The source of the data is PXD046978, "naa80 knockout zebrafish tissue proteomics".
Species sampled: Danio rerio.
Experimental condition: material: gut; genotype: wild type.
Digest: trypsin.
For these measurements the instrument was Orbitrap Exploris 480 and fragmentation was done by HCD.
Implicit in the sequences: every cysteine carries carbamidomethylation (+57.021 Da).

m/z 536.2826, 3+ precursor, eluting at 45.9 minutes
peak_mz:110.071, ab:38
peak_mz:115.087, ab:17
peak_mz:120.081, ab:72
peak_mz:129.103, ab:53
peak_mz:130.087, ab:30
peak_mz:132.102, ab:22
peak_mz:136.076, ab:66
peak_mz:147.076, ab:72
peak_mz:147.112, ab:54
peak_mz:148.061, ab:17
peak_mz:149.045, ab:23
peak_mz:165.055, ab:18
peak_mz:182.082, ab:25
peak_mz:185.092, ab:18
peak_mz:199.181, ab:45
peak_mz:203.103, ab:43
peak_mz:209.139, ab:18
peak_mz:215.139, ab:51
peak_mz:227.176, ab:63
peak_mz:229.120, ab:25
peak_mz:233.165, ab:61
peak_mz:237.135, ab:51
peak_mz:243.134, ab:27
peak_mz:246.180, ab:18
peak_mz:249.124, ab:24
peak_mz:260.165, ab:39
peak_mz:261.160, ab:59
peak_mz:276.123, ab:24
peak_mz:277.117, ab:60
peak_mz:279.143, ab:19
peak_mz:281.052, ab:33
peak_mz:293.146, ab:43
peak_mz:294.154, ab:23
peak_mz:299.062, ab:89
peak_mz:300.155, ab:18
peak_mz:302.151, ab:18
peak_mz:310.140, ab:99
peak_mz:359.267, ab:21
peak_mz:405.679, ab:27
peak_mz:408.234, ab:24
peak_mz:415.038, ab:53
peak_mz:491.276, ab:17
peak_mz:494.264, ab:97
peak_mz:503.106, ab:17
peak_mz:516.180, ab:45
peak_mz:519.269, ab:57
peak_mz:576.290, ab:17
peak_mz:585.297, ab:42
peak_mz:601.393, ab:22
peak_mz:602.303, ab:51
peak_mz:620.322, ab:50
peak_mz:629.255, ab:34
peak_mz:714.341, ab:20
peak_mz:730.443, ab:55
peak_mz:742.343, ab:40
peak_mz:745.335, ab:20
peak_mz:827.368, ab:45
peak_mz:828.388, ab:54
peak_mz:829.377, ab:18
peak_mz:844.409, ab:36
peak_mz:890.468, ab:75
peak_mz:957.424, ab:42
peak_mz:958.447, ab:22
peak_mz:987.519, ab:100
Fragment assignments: 147.112 y1+ +K | 246.180 y2+ +V | 359.267 y3+ +L | 601.393 y5+ +EI | 730.443 y6+ +E | 890.468 y7+ +C | 987.519 y8+ +P | 494.264 y8++ | 237.135 b2+ +VH | 294.154 b3+ +G | 519.269 b5+ +PQ | 620.322 b6+ +T | 129.103 y1-H2O+ | 130.087 y1-NH3+ | 602.303 b6-H2O+ | 302.151 b6-NH3++ | 209.139 a2+ | 491.276 a5+ | 516.180 internal-PCEE | 742.343 internal-PCEEIL | 110.071 imm. H
Ranked matches:
1) VHGPQTPCEEILVK 0.99
Chemical formula: C70H115N19O22S; Error: +4.7 ppm; Bonds covered: 10 of 13; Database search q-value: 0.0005; Protein: Filamin-B isoform X1 (flnba, A0AC58GU10); Position in protein: 2539-2552; Measured neutral mass: 1605.826 Da; Termini: one end was not made by the enzyme; Stretches of unproven order: V1-H2, P4-Q5, E10-I11